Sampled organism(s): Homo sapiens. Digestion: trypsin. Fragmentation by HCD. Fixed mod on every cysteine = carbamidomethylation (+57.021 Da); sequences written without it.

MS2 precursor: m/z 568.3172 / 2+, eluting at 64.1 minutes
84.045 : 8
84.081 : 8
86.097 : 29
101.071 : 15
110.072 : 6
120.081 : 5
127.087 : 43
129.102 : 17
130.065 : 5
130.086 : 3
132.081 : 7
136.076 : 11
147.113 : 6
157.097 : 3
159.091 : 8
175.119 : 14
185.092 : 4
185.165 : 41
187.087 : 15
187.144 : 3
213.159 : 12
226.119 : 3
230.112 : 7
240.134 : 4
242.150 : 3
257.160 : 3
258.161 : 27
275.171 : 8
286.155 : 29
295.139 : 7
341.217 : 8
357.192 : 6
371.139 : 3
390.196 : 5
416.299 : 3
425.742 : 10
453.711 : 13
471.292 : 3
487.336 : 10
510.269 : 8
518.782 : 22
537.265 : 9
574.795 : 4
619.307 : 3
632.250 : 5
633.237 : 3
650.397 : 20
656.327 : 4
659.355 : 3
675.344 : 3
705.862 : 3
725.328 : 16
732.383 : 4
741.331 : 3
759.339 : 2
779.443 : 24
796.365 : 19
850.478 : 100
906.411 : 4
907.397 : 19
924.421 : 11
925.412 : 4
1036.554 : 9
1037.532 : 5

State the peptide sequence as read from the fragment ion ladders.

Precursor: m/z 568.3172; charge: 2+; neutral mass: 1134.620 Da.

y series, C-terminal residue first, counted from water plus a proton (19.018):
y1 175.119: +156.101 = R
y3 416.299: +241.180 = a gap consistent with K + L/I
y4 487.336: +71.037 = A
y5 650.397: +163.061 = Y
y6 779.443: +129.046 = E
y7 850.478: +71.035 = A
y8 1036.554: +186.076 = W
Delta (MH+ - last y): 99.07 = V

b series read N-terminus first; origin at a proton (1.007):
b2 286.155: +285.148 = a gap consistent with E + R, or V + W
b3 357.192: +71.037 = A

Putting the steps together: VWAEYA[241.180]R. This is not a full sequence.

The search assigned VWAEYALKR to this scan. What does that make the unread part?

241.180 = LK (calculated 241.179)
Calculated mass 1134.619 Da; observed 1134.620 Da.

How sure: 99%
Marked peaks:
850.48	y7
286.16	b2
86.10	imm(L/I)
258.16	a2
779.44	y6
518.78	y8^2
650.40	y5
175.12	y1
136.08	imm(Y)
425.74	y7^2
487.34	y4
1036.55	y8
159.09	imm(W)
84.05	imm(E-18)
510.27	y8-17^2
84.08	imm(K-17)
357.19	b3
416.30	y3